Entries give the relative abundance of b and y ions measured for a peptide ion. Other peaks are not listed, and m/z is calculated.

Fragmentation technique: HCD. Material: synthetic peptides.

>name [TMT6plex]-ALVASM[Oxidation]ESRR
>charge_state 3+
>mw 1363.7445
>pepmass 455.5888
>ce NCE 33
#ProductMz,I(rel) %,annotation
166.114,6,y2++
175.119,60,y1
209.630,92,y3++
274.151,19,y4++
301.207,17,b1
331.220,2,y2
347.669,3,y5++
391.185,6,y6++
414.291,84,b2
418.252,15,y3
426.703,5,y7++
476.237,3,y8++
513.360,100,b3
532.779,4,y9++
547.295,9,y4
584.397,65,b4
595.824,25,b9++
671.429,24,b5
947.507,4,b7
//

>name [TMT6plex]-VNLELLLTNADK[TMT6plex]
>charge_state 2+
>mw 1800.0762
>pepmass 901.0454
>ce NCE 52
#ProductMz,I(rel) %,annotation
329.239,69,b1
376.276,41,y1
443.282,100,b2
491.303,6,y2
556.366,33,b3
562.340,5,y3
676.383,2,y4
685.408,67,b4
777.430,2,y5
798.492,14,b5
911.576,2,b6
//

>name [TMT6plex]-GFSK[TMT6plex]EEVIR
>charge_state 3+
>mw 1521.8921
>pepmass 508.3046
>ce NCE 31
#ProductMz,I(rel) %,annotation
175.119,74,y1
287.192,3,b1
288.203,4,y2
387.271,14,y3
434.260,2,b2
439.779,10,b4++
501.811,2,y6++
504.300,28,b5++
516.314,9,y4
521.292,2,b3
545.327,5,y7++
568.821,73,b6++
618.355,100,b7++
618.861,63,y8++
645.357,3,y5
674.897,67,b8++
1136.635,1,b6
//

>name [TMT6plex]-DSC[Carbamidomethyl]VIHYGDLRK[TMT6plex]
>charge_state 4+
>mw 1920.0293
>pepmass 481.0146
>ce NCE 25
#ProductMz,I(rel) %,annotation
323.234,100,y3++
345.197,1,b1
373.215,4,y7+++
376.276,4,y1
409.258,2,y5++
410.910,2,y8+++
471.239,9,b6++
490.790,10,y6++
552.771,3,b7++
559.319,22,y7++
581.282,1,b8++
592.260,5,b3
615.861,6,y8++
638.795,62,b9++
691.328,9,b4
804.412,8,b5
//

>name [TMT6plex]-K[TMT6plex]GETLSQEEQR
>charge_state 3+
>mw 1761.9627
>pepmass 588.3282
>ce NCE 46
#ProductMz,I(rel) %,annotation
175.119,100,y1
294.218,5,b1++
303.178,72,y2
387.250,42,b3++
432.220,17,y3
437.774,34,b4++
494.316,25,b5++
537.832,31,b6++
601.861,25,b7++
666.382,5,b8++
773.492,8,b3
776.353,16,y6
874.540,7,b4
889.437,8,y7
990.485,10,y8
1176.549,19,y10
//

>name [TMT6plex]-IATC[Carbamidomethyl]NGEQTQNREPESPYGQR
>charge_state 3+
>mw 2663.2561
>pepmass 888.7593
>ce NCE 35
#ProductMz,I(rel) %,annotation
175.119,90,y1
303.178,11,y2
343.254,44,b1
414.291,34,b2
515.339,35,b3
620.315,37,y5
675.370,15,b4
707.347,70,y6
781.371,12,y13++
801.896,19,b12++
836.390,16,y7
845.401,37,y14++
846.434,24,b6
866.418,23,b13++
933.442,100,y8
975.477,34,b7
979.465,33,b15++
1062.485,27,y9
1103.535,15,b8
1125.993,22,y19++
1161.512,65,y20++
1245.579,32,b20++
//

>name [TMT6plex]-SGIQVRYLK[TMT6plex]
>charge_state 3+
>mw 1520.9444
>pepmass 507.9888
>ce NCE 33
#ProductMz,I(rel) %,annotation
317.202,13,b1
374.224,31,b2
376.276,100,y1
435.772,58,b6++
454.300,6,y5++
487.308,84,b3
489.360,71,y2
517.303,11,b7++
573.845,12,b8++
574.871,6,y7++
603.382,21,y8++
615.366,77,b4
652.423,91,y3
714.435,18,b5
//

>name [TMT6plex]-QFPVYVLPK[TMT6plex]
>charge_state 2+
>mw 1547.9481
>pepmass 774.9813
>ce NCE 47
#ProductMz,I(rel) %,annotation
358.229,100,b1
376.276,24,y1
473.328,58,y2
505.297,32,b2
586.413,5,y3
602.350,5,b3
701.418,10,b4
864.482,6,b5
963.550,1,b6
//

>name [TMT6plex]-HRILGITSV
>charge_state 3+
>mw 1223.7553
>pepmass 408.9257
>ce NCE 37
#ProductMz,I(rel) %,annotation
118.086,43,y1
205.118,32,y2
262.169,18,b2++
318.711,5,b3++
367.229,5,b1
375.253,17,b4++
403.764,100,b5++
460.306,33,b6++
510.829,15,b7++
523.330,11,b2
554.345,6,b8++
636.414,1,b3
806.520,14,b5
919.604,4,b6
//

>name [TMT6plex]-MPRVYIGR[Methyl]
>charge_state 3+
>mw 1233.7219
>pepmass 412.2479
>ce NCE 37
#ProductMz,I(rel) %,annotation
189.135,45,y1
246.156,38,y2
307.686,34,b3++
357.220,5,b4++
359.240,59,y3
361.211,100,b1
437.767,56,y7++
438.752,16,b5++
458.263,2,b2
495.294,4,b6++
522.303,78,y4
523.805,7,b7++
621.372,47,y5
//

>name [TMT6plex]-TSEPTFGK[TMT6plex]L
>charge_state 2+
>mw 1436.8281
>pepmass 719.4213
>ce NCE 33
#ProductMz,I(rel) %,annotation
331.218,33,b1
418.250,17,b2
446.279,3,y6++
489.360,5,y2
546.381,22,y3
547.292,100,b3
644.345,3,b4
653.874,42,b8++
693.450,14,y4
745.393,10,b5
794.497,7,y5
891.550,89,y6
949.483,5,b7
1020.593,8,y7
1107.625,28,y8
//

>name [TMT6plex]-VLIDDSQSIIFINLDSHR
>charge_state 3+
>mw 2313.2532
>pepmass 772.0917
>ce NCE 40
#ProductMz,I(rel) %,annotation
175.119,58,y1
312.178,8,y2
329.239,34,b1
371.186,3,y6++
399.210,68,y3
442.323,70,b2
514.237,16,y4
555.407,61,b3
627.321,10,y5
670.434,61,b4
741.364,41,y6
785.461,100,b5
854.448,40,y7
872.493,40,b6
1000.551,18,b7
1001.516,61,y8
1070.578,32,b17++
1087.583,27,b8
1114.600,30,y9
1200.667,6,b9
1227.684,4,y10
1313.751,2,b10
1314.716,7,y11
//